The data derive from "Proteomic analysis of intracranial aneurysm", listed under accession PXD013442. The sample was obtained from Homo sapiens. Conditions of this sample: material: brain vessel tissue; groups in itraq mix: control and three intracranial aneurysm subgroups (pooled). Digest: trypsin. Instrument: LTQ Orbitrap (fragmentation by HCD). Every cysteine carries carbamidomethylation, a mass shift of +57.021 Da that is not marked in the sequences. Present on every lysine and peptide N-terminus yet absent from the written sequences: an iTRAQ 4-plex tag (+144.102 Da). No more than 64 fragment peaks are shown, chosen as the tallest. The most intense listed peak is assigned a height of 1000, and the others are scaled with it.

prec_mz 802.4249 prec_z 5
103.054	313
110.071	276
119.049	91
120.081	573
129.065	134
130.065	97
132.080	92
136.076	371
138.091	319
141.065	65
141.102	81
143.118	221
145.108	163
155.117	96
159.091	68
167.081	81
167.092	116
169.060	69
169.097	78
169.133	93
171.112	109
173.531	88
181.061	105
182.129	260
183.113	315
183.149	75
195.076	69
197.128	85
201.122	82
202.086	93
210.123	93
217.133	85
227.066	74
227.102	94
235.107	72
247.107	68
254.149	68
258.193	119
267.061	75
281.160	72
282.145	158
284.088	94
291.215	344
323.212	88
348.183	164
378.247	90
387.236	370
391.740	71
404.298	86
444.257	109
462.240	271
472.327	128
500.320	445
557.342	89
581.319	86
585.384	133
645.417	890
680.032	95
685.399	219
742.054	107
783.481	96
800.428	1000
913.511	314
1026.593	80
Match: LEIGQDLIQVAVAQYADTVRPEFYFNTHPTKR (0.90)
Chemical formula: C177[13C]6H283N47[15N]2O52
Mass error: -6.7 ppm
Intensity explained: 55%
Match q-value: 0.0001
Source protein: Collagen alpha-3(VI) chain (COL6A3, P12111)
Protein positions: 475-506
Measured neutral mass: 4007.088 Da
Residues whose order the peaks leave open: Q9-T27, P29-R32
Fragment ions: 110.07 (Imm-H), 120.08 (Imm-F), 136.08 (Imm-Y), 143.12 (IG-CO internal), 145.11 (intact tag), 171.11 (IG internal), 183.11 (TV-H2O internal), 201.12 (TV internal), 227.10 (PE internal), 235.11 (YA internal), 258.19 (b1), 323.21 (y4²⁺), 387.24 (b2), 391.74 (y5²⁺), 472.33 (a3), 500.32 (b3), 557.34 (b4), 645.42 (y4), 685.40 (b5), 800.43 (b6), 913.51 (b7), 1026.59 (b8)